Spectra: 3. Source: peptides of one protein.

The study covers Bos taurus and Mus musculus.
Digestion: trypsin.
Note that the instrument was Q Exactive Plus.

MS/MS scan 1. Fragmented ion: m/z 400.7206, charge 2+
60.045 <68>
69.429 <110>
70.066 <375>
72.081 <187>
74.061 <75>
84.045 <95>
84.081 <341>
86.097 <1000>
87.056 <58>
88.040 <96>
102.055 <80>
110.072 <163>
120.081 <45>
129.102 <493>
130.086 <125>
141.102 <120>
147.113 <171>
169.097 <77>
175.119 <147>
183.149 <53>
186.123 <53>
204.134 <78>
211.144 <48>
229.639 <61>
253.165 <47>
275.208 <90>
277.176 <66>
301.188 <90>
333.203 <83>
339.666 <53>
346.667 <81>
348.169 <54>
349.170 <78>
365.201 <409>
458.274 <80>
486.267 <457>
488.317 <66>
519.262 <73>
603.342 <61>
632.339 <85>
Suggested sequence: APLM(ox)APGK
How sure: 99%
Other candidates: none
Identified fragments:
60.045 <68> ?
69.429 <110> ?
70.066 <375> Imm-P
72.081 <187> ?
74.061 <75> ?
84.045 <95> ?
84.081 <341> Imm-K-NH3
86.097 <1000> Imm-L/I
87.056 <58> ?
88.040 <96> ?
102.055 <80> ?
110.072 <163> ?
120.081 <45> ?
129.102 <493> y1-H2O+
130.086 <125> y1-NH3+
141.102 <120> a2+
147.113 <171> y1+
169.097 <77> b2+
175.119 <147> ?
183.149 <53> PL-CO internal
186.123 <53> y2-H2O+
204.134 <78> y2+
211.144 <48> PL internal
229.639 <61> ?
253.165 <47> ?
275.208 <90> ?
277.176 <66> ?
301.188 <90> y3+
333.203 <83> y7-CH4SO++
339.666 <53> ?
346.667 <81> ?
348.169 <54> ?
349.170 <78> ?
365.201 <409> y7++
458.274 <80> ?
486.267 <457> ?
488.317 <66> ?
519.262 <73> y5+
603.342 <61> ?
632.339 <85> y6+

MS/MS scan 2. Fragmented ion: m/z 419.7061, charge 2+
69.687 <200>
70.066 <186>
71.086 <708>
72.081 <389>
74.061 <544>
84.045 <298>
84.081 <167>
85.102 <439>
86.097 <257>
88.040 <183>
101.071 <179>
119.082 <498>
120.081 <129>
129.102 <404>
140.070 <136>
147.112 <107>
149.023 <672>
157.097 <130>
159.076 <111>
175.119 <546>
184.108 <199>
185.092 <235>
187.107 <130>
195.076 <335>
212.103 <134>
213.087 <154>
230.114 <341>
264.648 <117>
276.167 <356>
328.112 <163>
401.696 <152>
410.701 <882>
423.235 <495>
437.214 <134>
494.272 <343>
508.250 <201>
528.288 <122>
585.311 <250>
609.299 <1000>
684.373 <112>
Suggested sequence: QTDAFTR
How sure: 99%
Other candidates: none
Identified fragments:
69.687 <200> ?
70.066 <186> ?
71.086 <708> ?
72.081 <389> ?
74.061 <544> Imm-T
84.045 <298> Imm-Q-NH3
84.081 <167> ?
85.102 <439> ?
86.097 <257> ?
88.040 <183> Imm-D
101.071 <179> a1+
119.082 <498> ?
120.081 <129> Imm-F
129.102 <404> ?
140.070 <136> ?
147.112 <107> ?
149.023 <672> ?
157.097 <130> ?
159.076 <111> ?
175.119 <546> y1+
184.108 <199> ?
185.092 <235> ?
187.107 <130> ?
195.076 <335> ?
212.103 <134> b2-H2O+
213.087 <154> b2-NH3+
230.114 <341> b2+
264.648 <117> ?
276.167 <356> y2+
328.112 <163> b3-NH3+
401.696 <152> ?
410.701 <882> parent-H2O++
423.235 <495> y3+
437.214 <134> ?
494.272 <343> y4+
508.250 <201> ?
528.288 <122> ?
585.311 <250> ?
609.299 <1000> y5+
684.373 <112> ?

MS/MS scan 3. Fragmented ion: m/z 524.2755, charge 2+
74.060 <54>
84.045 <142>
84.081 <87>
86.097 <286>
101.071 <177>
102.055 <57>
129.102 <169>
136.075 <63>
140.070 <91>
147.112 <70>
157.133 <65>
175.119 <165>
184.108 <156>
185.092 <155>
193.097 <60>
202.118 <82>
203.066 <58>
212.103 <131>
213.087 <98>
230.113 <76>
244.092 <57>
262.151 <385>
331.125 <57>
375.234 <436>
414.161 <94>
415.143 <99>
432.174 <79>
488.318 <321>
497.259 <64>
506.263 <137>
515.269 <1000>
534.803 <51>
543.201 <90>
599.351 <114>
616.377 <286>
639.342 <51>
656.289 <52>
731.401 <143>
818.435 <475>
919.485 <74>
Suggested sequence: QTSDQLLSR
How sure: 99%
Other candidates: none
Identified fragments:
74.060 <54> Imm-T
84.045 <142> Imm-Q-NH3
84.081 <87> ?
86.097 <286> Imm-L/I
101.071 <177> a1+
102.055 <57> ?
129.102 <169> ?
136.075 <63> ?
140.070 <91> ?
147.112 <70> ?
157.133 <65> ?
175.119 <165> y1+
184.108 <156> ?
185.092 <155> ?
193.097 <60> ?
202.118 <82> a2+
203.066 <58> SD internal
212.103 <131> b2-H2O+
213.087 <98> b2-NH3+
230.113 <76> b2+
244.092 <57> DQ internal
262.151 <385> y2+
331.125 <57> SDQ internal
375.234 <436> y3+
414.161 <94> b4-H2O+
415.143 <99> b4-NH3+
432.174 <79> b4+
488.318 <321> y4+
497.259 <64> ?
506.263 <137> ?
515.269 <1000> parent-H2O++
534.803 <51> ?
543.201 <90> b5-NH3+
599.351 <114> y5-NH3+
616.377 <286> y5+
639.342 <51> ?
656.289 <52> b6-NH3+
731.401 <143> y6+
818.435 <475> y7+
919.485 <74> y8+

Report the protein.
Laminin subunit gamma-2 (Lamc2, Q61092, Mus musculus).

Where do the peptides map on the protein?
APLMAPGK (298-305), QTDAFTR (887-893), QTSDQLLSR (917-925).

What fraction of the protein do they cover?
24 of its 1191 residues (2%).